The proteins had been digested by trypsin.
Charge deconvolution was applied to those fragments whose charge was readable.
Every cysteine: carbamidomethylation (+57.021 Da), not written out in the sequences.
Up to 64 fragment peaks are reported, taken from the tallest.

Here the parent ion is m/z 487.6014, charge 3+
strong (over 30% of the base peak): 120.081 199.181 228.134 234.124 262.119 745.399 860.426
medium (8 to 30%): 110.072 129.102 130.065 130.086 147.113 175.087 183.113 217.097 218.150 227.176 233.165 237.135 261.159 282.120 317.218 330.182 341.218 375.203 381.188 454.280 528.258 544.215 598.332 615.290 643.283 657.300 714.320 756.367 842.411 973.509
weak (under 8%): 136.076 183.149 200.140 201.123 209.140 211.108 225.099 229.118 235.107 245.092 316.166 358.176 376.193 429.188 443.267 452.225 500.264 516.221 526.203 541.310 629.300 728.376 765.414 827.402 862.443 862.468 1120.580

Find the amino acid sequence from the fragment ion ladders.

Precursor record: m/z 487.6014 | charge 3+ | neutral mass 1459.782 Da.

y ions in order from the C-terminus, measured from water plus a proton (19.018):
y1 147.113: +128.095 = K
y2 218.150: +71.037 = A
y3 317.218: +99.068 = V
y4 454.280: +137.062 = H
y5 541.310: +87.030 = S
y6 598.332: +57.022 = G
y7 745.399: +147.067 = F
y8 860.426: +115.027 = D
y9 973.509: +113.083 = L/I
y10 1120.580: +147.071 = F
Gap from the last y ion to MH+: 340.21 = a stretch of undetermined residues

b fragments, read from the N-terminus, starting with one proton (1.007):
b2 227.176: +226.169 = a mass that would fit L/I + L/I
b3 341.218: +114.042 = N

Result: <226.169>NFLDFGSHVAK, incomplete where a mass is shown. L = Leu or Ile.

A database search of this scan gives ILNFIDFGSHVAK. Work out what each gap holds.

IL accounts for the 226.169 gap (calc. 226.168).
Calculated mass 1459.782 Da; observed 1459.782 Da.

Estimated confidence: confident, 99%
Marked peaks:
- 110.072: imm H
- 120.081: imm F
- 129.102: y_1-H2O
- 130.086: y_1-NH3
- 147.113: y_1
- 199.181: a_2
- 200.140: y_2-H2O
- 201.123: y_2-NH3
- 209.140: HV-CO internal
- 218.150: y_2
- 225.099: SH internal
- 227.176: b_2
- 228.134: LN internal
- 229.118: ID internal
- 233.165: FI-CO internal
- 234.124: NF-CO internal
- 237.135: HV internal
- 261.159: FI internal
- 262.119: NF internal
- 282.120: GSH internal
- 317.218: y_3
- 341.218: b_3
- 375.203: LNF internal
- 381.188: GSHV internal
- 429.188: FGSH internal
- 454.280: y_4
- 541.310: y_5
- 598.332: y_6
- 728.376: y_7-NH3
- 745.399: y_7
- 842.411: y_8-H2O
- 860.426: y_8
- 973.509: y_9
- 1120.580: y_10